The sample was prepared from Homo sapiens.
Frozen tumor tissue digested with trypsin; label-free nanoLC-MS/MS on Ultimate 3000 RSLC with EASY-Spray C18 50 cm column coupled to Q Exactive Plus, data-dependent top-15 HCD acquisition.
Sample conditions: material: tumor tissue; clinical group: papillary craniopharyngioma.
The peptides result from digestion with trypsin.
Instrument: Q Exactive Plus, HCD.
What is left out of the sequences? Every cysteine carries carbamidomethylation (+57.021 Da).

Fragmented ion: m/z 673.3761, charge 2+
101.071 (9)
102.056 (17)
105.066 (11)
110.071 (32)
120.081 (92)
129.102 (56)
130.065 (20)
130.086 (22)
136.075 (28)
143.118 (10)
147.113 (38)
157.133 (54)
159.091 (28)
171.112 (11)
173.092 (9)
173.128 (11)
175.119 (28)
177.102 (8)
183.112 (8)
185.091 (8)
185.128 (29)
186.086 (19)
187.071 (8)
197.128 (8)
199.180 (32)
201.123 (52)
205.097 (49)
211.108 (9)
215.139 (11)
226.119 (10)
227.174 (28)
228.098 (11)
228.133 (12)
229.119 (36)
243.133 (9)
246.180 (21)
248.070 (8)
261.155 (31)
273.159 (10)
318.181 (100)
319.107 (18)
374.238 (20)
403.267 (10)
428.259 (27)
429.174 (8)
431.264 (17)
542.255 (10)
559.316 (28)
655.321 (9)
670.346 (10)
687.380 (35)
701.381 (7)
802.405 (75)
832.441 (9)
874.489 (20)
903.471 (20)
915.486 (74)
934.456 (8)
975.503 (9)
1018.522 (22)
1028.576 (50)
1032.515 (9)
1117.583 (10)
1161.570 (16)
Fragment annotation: 147.113: y1 +K | 261.155: y2 +N | 374.238: y3 +L | 559.316: y5 +GQ | 687.380: y6 +Q | 802.405: y7 +D | 915.486: y8 +L | 1028.576: y9 +L | 205.097: b2 +FG | 318.181: b3 +I | 431.264: b4 +L | 129.102: y1-H2O | 130.086: y1-NH3 | 670.346: y6-NH3 | 177.102: a2 | 403.267: a4 | 143.118: int GI-CO | 171.112: int GI | 186.086: int QG | 199.180: int IL-CO | 201.123: int LD-CO | 227.174: int IL | 228.133: int LN | 229.119: int LD | 429.174: int DQGQ | 101.071: imm. Q | 120.081: imm. F
Top hit: FGILLDQGQLNK (99%)
Modified residues: none; Formula: C61H100N16O18; Calculated monoisotopic mass: 1344.7402 Da; Mass error: -1.9 ppm; Cleavages seen: 9 of 11; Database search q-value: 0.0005; Observed mass: 1344.738 Da; Specificity: one end was not made by the enzyme; Stretches of unproven order: F1-G2, G8-Q9